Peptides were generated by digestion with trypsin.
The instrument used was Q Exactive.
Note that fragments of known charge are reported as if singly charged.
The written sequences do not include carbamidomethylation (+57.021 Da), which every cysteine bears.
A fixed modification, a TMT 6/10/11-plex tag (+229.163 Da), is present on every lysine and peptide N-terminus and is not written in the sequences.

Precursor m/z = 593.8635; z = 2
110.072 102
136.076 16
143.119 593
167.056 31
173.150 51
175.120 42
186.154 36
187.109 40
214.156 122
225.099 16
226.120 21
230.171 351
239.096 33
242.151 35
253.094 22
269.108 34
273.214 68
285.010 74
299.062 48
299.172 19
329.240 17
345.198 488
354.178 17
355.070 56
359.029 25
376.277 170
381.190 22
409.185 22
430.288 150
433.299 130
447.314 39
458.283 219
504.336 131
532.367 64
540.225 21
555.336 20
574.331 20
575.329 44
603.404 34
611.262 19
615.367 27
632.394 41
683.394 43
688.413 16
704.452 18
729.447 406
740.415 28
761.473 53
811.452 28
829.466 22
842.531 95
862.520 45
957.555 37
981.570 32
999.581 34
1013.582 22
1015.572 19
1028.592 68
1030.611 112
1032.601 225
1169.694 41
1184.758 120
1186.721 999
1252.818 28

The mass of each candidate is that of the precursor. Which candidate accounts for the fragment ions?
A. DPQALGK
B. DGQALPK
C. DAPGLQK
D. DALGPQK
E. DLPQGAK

DLPQGAK, labeled E. Counting the matched b and y ions gives 5 for A, 4 for B, 6 for C, 6 for D and 12 for E.

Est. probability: 99%
Assignments: 376.28 [y1 +K]; 447.31 [y2 +A]; 504.34 [y3 +G]; 632.39 [y4 +Q]; 729.45 [y5 +P]; 842.53 [y6 +L]; 345.20 [b1 +D]; 458.28 [b2 +L]; 555.34 [b3 +P]; 683.39 [b4 +Q]; 740.42 [b5 +G]; 811.45 [b6 +A]; 615.37 [y4-NH3]; 430.29 [a2]; 1186.72 [precursor]; 354.18 [int. PQGA]; 230.17 [intact tag]